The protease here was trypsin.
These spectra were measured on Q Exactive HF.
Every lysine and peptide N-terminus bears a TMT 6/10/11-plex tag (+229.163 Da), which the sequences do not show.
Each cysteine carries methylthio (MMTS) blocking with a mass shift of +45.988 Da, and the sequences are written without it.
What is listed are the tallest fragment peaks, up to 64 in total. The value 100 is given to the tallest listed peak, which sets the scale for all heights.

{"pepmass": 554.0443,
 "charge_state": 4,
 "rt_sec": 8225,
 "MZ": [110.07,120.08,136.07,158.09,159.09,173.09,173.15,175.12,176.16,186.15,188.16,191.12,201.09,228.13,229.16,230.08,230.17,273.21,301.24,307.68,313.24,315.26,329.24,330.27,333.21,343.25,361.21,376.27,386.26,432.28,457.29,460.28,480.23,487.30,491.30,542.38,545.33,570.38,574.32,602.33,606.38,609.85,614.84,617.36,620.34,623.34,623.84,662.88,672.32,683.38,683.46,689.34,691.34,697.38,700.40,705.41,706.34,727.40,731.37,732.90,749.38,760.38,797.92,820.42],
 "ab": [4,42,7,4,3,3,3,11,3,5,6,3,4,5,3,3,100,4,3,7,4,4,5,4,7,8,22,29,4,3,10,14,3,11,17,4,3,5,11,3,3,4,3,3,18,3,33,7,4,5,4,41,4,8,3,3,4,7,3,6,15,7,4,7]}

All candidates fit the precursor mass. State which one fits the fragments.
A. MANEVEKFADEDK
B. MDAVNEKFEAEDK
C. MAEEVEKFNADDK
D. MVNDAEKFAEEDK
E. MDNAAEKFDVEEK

MVNDAEKFAEEDK (D). b and y ions matched: 4 for A, 10 for B, 3 for C, 15 for D and 3 for E.

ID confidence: 0.99
Explained peaks: 230.17 [cleaved tag] | 120.08 [F immonium] | 689.34 [b4] | 623.84 [b7 2+] | 376.27 [y1] | 361.21 [b1] | 620.34 [y3] | 491.30 [y2] | 749.38 [y4] | 460.28 [b2] | 487.30 [int EK] | 574.32 [b3] | 697.38 [b8 2+] | 727.40 [y8 2+] | 760.38 [b5] | 333.21 [a1] | 662.88 [y7 2+] | 820.42 [y5] | 732.90 [b9 2+] | 672.32 [b4-NH3] | 201.09 [int AE] | 432.28 [a2] | 731.37 [y4-H2O] | 614.84 [b7-H2O 2+] | 602.33 [y3-H2O] | 705.41 [int AEKF] | 173.09 [int AE-CO] | 230.08 [int ND]